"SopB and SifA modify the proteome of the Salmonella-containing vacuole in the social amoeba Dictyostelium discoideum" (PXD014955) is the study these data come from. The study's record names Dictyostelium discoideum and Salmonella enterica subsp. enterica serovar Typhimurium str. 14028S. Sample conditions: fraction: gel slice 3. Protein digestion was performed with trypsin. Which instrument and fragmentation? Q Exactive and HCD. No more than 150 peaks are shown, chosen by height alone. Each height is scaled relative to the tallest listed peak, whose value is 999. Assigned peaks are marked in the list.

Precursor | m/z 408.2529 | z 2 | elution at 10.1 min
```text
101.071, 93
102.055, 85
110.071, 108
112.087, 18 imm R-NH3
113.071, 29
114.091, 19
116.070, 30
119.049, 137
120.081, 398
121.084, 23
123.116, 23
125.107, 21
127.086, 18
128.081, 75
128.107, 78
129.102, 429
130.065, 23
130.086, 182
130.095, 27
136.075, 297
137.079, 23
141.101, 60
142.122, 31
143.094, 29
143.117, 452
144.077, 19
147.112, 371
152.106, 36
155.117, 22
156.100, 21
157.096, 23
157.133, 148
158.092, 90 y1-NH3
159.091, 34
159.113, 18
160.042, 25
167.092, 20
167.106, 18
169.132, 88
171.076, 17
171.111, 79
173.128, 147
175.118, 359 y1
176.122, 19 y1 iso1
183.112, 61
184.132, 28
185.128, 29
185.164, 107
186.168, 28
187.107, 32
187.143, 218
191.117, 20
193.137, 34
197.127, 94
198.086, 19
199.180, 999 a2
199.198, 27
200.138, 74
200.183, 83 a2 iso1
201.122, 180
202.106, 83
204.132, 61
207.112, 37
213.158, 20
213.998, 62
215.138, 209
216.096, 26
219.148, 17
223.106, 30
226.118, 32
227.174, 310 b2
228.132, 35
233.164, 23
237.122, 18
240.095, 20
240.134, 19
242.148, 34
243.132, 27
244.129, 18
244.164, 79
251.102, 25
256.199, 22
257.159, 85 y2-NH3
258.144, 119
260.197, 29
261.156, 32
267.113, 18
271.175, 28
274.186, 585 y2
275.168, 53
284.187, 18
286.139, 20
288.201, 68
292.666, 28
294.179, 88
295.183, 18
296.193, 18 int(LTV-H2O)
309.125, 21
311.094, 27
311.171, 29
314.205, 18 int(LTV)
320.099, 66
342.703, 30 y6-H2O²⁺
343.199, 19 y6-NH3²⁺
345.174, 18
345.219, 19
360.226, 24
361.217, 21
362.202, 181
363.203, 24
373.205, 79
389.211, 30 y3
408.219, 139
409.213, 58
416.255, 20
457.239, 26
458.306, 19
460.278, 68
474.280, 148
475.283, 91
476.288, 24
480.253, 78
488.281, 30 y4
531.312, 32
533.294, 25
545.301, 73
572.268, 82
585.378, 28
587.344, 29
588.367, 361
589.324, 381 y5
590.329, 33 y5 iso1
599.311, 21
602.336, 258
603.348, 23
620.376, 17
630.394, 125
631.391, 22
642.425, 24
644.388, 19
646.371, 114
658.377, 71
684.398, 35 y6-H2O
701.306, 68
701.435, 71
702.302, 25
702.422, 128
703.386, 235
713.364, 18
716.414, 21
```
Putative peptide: ILTVDVR [0.95]
Modified residues: none; Monoisotopic mass: 814.4913 Da; Mass error: -0.0 ppm; Matched intensity: 25%; Backbone bonds with an ion: 5 of 6; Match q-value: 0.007; Protein's organism: Dictyostelium discoideum; Precursor neutral mass: 814.491 Da; Residues whose order the peaks leave open: none